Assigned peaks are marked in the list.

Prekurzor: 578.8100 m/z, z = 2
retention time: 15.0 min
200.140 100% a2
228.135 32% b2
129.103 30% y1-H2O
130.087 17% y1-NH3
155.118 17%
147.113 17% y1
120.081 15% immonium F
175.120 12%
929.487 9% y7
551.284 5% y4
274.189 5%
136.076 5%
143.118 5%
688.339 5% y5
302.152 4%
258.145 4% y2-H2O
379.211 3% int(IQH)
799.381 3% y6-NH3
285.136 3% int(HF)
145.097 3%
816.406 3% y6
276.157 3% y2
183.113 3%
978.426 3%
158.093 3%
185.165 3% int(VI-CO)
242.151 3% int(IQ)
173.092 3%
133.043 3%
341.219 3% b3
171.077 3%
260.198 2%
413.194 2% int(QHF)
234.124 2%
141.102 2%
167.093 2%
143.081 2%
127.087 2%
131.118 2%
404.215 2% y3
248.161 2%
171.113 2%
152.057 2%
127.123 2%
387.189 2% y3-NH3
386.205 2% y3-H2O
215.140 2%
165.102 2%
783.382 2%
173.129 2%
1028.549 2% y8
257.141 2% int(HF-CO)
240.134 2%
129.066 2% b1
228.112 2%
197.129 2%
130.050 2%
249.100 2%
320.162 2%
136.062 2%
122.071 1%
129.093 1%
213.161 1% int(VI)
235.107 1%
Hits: {"[Carbamidomethyl]-AVIQHFQEK": "fairly confident, 90%"}
Elemental formula: C52H81N15O15; Calculated monoisotopic mass: 1155.6037 Da; Error: +1.5 ppm; Matched intensity: 71%; From protein: Amyloid-beta precursor protein (APP, P05067); Location: 430-438; Observed mass: 1155.605 Da; Order taken from the database: none

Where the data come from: The specimen is from Homo sapiens. Experimental condition: strain: A549; time: 48 h; medium: DMEM + 10% FBS 24 h, then serum-free DMEM 24 h. Proteolysis: trypsin. Acquisition details: instrument Q Exactive, fragmentation HCD.